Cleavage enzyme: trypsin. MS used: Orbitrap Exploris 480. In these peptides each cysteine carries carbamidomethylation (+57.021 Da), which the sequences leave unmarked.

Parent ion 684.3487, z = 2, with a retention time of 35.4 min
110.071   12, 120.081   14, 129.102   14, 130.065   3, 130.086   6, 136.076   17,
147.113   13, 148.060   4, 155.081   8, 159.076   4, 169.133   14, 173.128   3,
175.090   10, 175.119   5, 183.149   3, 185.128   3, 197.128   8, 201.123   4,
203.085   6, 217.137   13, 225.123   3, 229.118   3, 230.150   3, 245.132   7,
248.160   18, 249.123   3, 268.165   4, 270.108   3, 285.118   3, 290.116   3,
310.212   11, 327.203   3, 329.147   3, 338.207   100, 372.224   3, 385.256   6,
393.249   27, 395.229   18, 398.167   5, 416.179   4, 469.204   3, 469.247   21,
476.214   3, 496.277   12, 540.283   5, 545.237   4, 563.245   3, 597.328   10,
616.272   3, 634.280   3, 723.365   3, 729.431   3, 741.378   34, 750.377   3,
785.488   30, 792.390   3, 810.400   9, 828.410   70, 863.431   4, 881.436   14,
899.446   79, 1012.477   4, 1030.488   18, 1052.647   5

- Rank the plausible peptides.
  [Gln->pyro-Glu]-QILMASGSTTFTK
Posterior probability: 99%

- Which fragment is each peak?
  147.113 is y1+, 248.160 is y2+, 395.229 is y3+, 496.277 is y4+, 597.328 is y5+, 741.378 is y7+, 828.410 is y8+, 899.446 is y9+, 1030.488 is y10+, 225.123 is b2+, 338.207 is b3+, 469.247 is b4+, 540.283 is b5+, 129.102 is y1-H2O+, 130.086 is y1-NH3+, 230.150 is y2-H2O+, 723.365 is y7-H2O+, 810.400 is y8-H2O+, 881.436 is y9-H2O+, 1012.477 is y10-H2O+, 197.128 is a2+, 310.212 is a3+, 159.076 is int. AS, 175.090 is int. MA-CO, 203.085 is int. MA, 217.137 is int. LM-CO, 245.132 is int. LM, 249.123 is int. TF, 290.116 is int. MAS, 120.081 is F immonium

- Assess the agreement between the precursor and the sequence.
  The calculated value is m/z 684.3474, and the resulting error is +1.9 ppm.

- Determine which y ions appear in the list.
  y1, y2, y3, y4, y5, y7, y8, y9 and y10.